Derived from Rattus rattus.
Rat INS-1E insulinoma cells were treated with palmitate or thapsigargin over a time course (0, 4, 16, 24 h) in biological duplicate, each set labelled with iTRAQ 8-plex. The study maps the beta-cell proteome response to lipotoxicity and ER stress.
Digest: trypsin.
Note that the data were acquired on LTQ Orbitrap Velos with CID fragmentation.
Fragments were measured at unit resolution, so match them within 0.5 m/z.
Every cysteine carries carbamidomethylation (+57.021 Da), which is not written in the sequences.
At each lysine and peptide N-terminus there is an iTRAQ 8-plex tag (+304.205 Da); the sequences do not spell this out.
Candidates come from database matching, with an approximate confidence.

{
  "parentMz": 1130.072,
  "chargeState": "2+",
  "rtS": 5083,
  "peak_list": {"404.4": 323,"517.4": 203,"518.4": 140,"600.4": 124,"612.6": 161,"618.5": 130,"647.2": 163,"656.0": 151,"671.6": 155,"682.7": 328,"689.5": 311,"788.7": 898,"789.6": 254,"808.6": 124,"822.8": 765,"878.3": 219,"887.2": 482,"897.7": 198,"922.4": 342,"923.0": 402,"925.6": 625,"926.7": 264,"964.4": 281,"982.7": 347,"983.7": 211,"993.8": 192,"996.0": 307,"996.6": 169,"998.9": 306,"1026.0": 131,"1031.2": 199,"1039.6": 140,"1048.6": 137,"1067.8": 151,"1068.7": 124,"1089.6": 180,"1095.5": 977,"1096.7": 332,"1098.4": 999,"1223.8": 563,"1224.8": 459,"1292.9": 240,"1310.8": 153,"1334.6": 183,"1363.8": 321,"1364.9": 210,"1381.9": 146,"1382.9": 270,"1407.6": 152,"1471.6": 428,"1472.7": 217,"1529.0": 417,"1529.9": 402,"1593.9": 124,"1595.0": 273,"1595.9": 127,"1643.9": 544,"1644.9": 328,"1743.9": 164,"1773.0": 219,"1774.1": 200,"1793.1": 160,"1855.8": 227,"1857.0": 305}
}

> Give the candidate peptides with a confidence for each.
- VLTAVHGIQSAFDEAM(ox)SY (prob. 90%)

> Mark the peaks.
b1 at 404.4; b2 at 517.4; b3-H2O at 600.4; b9^2+ at 612.6; b3 at 618.5; b10^2+ at 656.0; b4-H2O at 671.6; b4 at 689.5; b5 at 788.7; b5 isotope at 789.6; b13^2+ at 822.8; y7 at 878.3; b14^2+ at 887.2; a6 at 897.7; b6 at 925.6; b6 isotope at 926.7; b7 at 982.7; b7 isotope at 983.7; b16^2+ at 996.0; b17^2+ at 1039.6; a8 at 1067.8; b9 at 1223.8; b9 isotope at 1224.8; b10-H2O at 1292.9; b10 at 1310.8; y12 at 1334.6; b11-H2O at 1363.8; b11 at 1381.9; y13 at 1471.6; y13 isotope at 1472.7; b12 at 1529.0; b12 isotope at 1529.9; b13 at 1643.9; b13 isotope at 1644.9; b14 at 1773.0; b14 isotope at 1774.1; y17 at 1855.8; y17 isotope at 1857.0

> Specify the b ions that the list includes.
b1, b2, b3, b4, b5, b6, b7, b9, b10, b11, b12, b13, b14, b16 and b17.

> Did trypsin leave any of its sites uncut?
None present.

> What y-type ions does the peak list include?
y7, y12, y13 and y17.